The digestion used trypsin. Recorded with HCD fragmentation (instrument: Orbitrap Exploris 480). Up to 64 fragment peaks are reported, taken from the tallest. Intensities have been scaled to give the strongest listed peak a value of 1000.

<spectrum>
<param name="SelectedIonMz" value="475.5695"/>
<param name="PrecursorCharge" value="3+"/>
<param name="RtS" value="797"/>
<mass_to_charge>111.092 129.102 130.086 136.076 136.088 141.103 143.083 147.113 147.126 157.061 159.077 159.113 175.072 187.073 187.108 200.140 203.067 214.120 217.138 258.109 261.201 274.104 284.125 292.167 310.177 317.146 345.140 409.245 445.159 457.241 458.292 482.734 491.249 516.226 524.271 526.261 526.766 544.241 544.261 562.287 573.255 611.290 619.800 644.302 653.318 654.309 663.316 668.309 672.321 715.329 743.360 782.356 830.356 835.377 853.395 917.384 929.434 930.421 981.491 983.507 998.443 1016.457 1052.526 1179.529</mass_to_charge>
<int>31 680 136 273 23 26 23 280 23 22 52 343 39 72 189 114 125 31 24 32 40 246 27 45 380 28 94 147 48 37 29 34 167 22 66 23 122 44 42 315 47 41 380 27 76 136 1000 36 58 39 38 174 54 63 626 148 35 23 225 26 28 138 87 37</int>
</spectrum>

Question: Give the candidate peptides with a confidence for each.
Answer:
#1 VSDAAKAEEDVYK, confident

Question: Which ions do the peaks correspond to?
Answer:
mz,ion
129.102,y1-H2O
130.086,y1-NH3
136.076,immonium Y
143.083,internal-AA
147.113,y1
159.077,internal-DA-CO
159.113,a2
175.072,internal-SD-CO
187.073,internal-DA
187.108,b2
200.140,internal-AK
203.067,internal-SD
258.109,internal-DAA
274.104,internal-SDA
284.125,b3-H2O
292.167,y2-H2O
310.177,y2
345.140,internal-SDAA
409.245,y3
445.159,internal-AEED
482.734,y8-NH3^2
491.249,y8^2
524.271,y4
526.766,y9^2
562.287,y10^2
611.290,y11-NH3^2
619.800,y11^2
653.318,y5
654.309,y12-H2O^2
663.316,y12^2
782.356,y6
835.377,y7-H2O
853.395,y7
981.491,y8
998.443,b10-H2O
1016.457,b10
1052.526,y9